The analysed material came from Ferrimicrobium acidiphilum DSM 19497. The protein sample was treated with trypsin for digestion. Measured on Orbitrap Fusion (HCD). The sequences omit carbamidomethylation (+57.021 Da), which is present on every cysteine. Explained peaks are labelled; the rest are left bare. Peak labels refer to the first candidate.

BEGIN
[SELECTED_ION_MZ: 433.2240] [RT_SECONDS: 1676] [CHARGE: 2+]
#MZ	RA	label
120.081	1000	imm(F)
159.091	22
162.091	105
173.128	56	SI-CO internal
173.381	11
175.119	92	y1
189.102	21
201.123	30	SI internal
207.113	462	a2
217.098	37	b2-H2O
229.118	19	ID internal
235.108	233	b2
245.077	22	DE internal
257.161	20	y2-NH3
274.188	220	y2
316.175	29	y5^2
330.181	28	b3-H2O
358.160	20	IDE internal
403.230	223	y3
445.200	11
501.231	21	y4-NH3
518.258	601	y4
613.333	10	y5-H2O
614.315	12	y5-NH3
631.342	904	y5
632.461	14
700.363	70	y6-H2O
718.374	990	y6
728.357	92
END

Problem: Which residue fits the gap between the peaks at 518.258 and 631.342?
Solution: The distance between the peaks is 113.084, which fits the residue mass of leucine or isoleucine (L/I), 113.084.

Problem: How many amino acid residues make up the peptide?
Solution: A total of 7 residues.

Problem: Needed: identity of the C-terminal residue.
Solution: Arginine, symbol R.

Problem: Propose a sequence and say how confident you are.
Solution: FSIDEVR (high)

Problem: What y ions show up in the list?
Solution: y1, y2, y3, y4, y5 and y6.